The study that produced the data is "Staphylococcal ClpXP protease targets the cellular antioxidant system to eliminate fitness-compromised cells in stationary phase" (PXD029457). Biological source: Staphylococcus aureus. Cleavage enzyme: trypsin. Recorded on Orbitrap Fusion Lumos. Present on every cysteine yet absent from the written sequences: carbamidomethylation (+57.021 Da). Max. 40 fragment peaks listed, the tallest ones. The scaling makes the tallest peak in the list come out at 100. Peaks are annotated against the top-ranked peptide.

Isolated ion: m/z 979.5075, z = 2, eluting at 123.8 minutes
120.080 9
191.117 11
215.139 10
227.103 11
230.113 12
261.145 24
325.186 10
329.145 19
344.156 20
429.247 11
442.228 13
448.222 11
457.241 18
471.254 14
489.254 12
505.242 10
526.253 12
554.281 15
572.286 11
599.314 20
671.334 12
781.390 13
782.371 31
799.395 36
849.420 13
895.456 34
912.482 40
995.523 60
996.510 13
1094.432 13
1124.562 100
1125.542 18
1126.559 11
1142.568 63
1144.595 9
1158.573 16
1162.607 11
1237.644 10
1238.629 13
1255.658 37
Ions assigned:
mz,ion
261.15,y2 +LE
329.15,b3 +QAE
442.23,b4 +I
671.33,b6 +TQ
799.40,b7 +Q
912.48,b8 +I
1142.57,b10 +TE
1255.66,b11 +I
526.25,b5-NH3
781.39,b7-H2O
782.37,b7-NH3
895.46,b8-NH3
995.52,b9-H2O
996.51,b9-NH3
1124.56,b10-H2O
1125.54,b10-NH3
1237.64,b11-H2O
1238.63,b11-NH3
215.14,int(IT)
230.11,int(TQ)
471.25,int(ITQQ)
Leading candidate: QAEITQQITEIVGGSAALE [probable, 90%]
Elemental formula: C83H140N22O32
Theoretical neutral mass: 1957.0004 Da
Precursor error: +0.0 ppm
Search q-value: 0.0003
Measured neutral mass: 1957.000 Da
Order not fixed by the main ion series: Q1-E3, T5-Q6, T9-E10, V12-A17, L18-E19